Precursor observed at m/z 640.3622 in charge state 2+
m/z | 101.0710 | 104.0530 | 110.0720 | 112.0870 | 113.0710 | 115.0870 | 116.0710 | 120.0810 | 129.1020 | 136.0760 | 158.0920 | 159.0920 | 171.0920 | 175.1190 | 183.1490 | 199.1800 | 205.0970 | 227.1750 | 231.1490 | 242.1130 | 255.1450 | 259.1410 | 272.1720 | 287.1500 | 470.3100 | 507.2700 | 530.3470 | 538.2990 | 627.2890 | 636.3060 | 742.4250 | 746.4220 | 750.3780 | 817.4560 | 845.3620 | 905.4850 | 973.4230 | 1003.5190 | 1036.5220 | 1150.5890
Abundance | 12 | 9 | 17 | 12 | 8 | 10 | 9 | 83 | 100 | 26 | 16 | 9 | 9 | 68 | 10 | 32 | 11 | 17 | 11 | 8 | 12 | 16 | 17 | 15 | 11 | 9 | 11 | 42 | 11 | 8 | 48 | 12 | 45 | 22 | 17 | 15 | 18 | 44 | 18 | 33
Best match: LLFRPDYVTR, 0.99
Mods: none
Theoretical neutral mass: 1278.7085 Da
Precursor error: +1.1 ppm
Explained intensity: 50%
Backbone bonds with an ion: 5 of 9
Protein: Transmembrane protein (NCU03263, Q7SEG5)
Order not fixed by the main ion series: F3-R4, P5-D6, V8-T9
Peak annotations:
| m/z | ion |
|---|---|
| 112.09 | imm R-17 |
| 120.08 | imm F |
| 136.08 | imm Y |
| 158.09 | y1-17 |
| 175.12 | y1 |
| 199.18 | a2 |
| 227.18 | b2 |
| 259.14 | y2-17 |
| 530.35 | b4 |
| 538.30 | y4 |
| 742.43 | b6 |
| 750.38 | y6 |
| 905.49 | b7 |
| 1036.52 | y8-17 |

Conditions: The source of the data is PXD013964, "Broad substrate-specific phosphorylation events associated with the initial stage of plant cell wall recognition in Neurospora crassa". Source organism: Neurospora crassa. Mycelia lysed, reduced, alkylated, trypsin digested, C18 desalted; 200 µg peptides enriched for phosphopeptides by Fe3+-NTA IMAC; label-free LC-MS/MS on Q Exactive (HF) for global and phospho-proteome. Sample details: strain: FGSC 2489; genotype: wild type; medium: Vogel's salts, pre-grown on 2% sucrose; treatment: glucomannodextrins; dose: 2 mM; time: 2 minute. Digestion of the proteins employed trypsin.